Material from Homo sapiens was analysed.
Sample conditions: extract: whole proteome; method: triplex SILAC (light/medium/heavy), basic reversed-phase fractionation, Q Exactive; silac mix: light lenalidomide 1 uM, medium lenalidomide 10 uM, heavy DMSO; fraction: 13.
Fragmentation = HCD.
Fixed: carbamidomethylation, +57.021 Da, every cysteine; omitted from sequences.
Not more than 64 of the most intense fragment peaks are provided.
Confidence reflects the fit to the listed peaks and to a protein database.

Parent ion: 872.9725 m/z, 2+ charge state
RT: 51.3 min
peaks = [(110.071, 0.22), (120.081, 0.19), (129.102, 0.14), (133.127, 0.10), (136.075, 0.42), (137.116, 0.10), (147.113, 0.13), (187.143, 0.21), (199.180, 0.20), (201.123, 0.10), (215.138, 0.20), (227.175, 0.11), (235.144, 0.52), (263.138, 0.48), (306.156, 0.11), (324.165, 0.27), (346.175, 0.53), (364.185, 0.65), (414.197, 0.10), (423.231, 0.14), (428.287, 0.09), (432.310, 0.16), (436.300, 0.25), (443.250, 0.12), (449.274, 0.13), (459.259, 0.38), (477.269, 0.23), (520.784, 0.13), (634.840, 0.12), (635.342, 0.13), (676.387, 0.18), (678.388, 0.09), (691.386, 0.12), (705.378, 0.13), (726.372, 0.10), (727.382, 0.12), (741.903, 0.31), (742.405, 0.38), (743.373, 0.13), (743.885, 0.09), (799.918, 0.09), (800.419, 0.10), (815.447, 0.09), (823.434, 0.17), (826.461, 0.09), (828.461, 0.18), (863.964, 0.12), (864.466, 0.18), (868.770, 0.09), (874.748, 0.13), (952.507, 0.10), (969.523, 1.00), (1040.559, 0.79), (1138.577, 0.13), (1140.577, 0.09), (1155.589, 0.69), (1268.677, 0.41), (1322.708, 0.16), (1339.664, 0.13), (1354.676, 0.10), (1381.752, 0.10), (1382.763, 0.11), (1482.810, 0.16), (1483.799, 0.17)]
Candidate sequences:
  YVTIIDAPGHRDFIK [confident]
Elemental formula: C81H125N21O22 | Theoretical neutral mass: 1743.9308 Da | Error: -0.2 ppm | Backbone bonds with an ion: 10 of 14 | Precursor neutral mass: 1743.930 Da
Fragment assignments: {"imm. H": 110.071, "imm. F": 120.081, "y(1)-H2O+": 129.102, "imm. Y": 136.075, "y(1)+": 147.113, "int TI-CO": 187.143, "int II-CO": 199.180, "int VT": 201.123, "int TI": 215.138, "int II": 227.175, "a(2)+": 235.144, "b(2)+": 263.138, "b(3)-H2O+": 346.175, "b(3)+": 364.185, "int TIID": 443.250, "a(4)+": 449.274, "b(4)-H2O+": 459.259, "b(4)+": 477.269, "y(9)++": 520.784, "y(11)++": 634.840, "y(11)++ 13C": 635.342, "y(5)+": 678.388, "y(12)++": 691.386, "b(6)+": 705.378, "y(13)++": 741.903, "y(13)++ 13C": 742.405, "b(13)++": 743.373, "b(14)++": 799.918, "b(14)++ 13C": 800.419, "y(6)+": 815.447, "precursor-H2O++": 863.964, "precursor-NH3++": 864.466, "y(8)-NH3+": 952.507, "y(8)+": 969.523, "y(9)+": 1040.559, "y(10)+": 1155.589, "y(11)+": 1268.677, "y(12)+": 1381.752, "y(12)+ 13C": 1382.763, "y(13)+": 1482.810}